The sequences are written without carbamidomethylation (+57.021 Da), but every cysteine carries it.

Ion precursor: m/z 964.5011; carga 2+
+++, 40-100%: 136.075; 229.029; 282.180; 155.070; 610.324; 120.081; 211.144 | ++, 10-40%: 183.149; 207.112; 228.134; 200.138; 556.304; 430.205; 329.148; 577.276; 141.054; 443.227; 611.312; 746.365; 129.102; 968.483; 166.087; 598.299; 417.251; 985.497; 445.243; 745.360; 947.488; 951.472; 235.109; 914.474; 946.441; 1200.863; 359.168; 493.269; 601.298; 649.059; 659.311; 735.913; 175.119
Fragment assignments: 166.087 = y1 +F, 329.148 = y2 +Y, 610.324 = y5 +PLA, 228.134 = b2 +NL, 443.227 = b4 +SQ, 556.304 = b5 +L, 914.474 = b8 +PNF, 985.497 = b9 +A, 968.483 = b9-NH3, 200.138 = a2, 282.180 = PLA internal, 430.205 = PNFA internal, 445.243 = PLAY internal, 577.276 = PNFAF internal, 120.081 = Imm-F, 136.075 = Imm-Y
Assignment: NLSQLPNFAFSVPLAYF [very strong]
Error: -0.2 ppm | Backbone bonds with an ion: 8 of 16 | From protein: Ribosome quality control complex subunit TCF25 (TCF25, Q9BQ70) | Residues: 411-427 | Neutral mass: 1926.988 Da | Cleavage: one end was not made by the enzyme

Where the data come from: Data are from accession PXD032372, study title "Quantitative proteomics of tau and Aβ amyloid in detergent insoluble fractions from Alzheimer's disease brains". The biological material was derived from Homo sapiens. Experimental condition: material: frontal cortex; clinical group: Alzheimer's disease. The proteins were cleaved with trypsin. Note that the data were acquired on Orbitrap Eclipse with HCD fragmentation.